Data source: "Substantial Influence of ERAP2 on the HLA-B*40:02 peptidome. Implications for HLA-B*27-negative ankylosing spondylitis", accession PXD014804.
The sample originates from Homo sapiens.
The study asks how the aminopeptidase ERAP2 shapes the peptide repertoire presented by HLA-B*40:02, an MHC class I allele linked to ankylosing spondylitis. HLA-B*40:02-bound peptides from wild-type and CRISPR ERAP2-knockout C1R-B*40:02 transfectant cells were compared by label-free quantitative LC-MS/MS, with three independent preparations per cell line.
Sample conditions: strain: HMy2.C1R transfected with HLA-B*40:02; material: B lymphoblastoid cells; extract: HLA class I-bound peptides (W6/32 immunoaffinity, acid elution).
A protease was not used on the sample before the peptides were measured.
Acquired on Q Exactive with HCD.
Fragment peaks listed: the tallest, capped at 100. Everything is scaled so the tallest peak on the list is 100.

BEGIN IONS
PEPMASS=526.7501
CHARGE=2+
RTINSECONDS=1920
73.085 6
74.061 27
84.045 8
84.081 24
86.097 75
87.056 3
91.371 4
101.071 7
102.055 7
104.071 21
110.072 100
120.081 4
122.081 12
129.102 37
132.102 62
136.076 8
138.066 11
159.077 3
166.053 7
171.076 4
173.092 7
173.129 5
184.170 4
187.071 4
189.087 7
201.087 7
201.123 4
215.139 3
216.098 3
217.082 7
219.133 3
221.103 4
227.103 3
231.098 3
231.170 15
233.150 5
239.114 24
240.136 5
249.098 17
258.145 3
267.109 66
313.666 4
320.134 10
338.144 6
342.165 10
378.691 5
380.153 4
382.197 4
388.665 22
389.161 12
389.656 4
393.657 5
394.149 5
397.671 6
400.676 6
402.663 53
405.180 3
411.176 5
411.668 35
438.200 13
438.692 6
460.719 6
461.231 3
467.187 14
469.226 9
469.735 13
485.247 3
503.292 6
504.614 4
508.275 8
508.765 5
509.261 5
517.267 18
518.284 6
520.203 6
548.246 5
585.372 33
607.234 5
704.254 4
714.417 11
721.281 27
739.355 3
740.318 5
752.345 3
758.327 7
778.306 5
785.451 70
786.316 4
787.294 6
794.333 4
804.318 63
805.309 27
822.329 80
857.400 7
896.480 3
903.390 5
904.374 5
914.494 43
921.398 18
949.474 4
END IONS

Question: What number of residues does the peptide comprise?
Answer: It has 9 residues.

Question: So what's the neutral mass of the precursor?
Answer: First m/z − 1.00728, then × 2: 1051.486 Da.

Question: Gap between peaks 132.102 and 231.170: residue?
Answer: The gap comes to 99.068. The residue that fits is valine (V), residue mass 99.068.

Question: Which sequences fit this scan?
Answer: KEM(ox)DSNTVI
How sure: confident

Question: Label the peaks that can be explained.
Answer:
imm. T 74.061
imm. E-18 84.045
imm. K-17 84.081
imm. L/I 86.097
imm. N 87.056
imm. E 102.055
y1 132.102
y2 231.170
b2-18 240.136
b2 258.145
b7-18^2+ 402.663
b3 405.180
b7^2+ 411.668
b4 520.203
b5 607.234
b6-17 704.254
b6 721.281
b7-64 758.327
a7 794.333
b7-18 804.318
b7-17 805.309
b7 822.329
b8-64 857.400
b8-18 903.390
b8-17 904.374
b8 921.398
Likely co-fragmented peptide: HEAEPVRTL (2+, m/z 526.28): y2 233.150, b2 267.109, b3 338.144, b4 467.187, y5 585.372, y6 714.417, y7 785.451, y8 914.494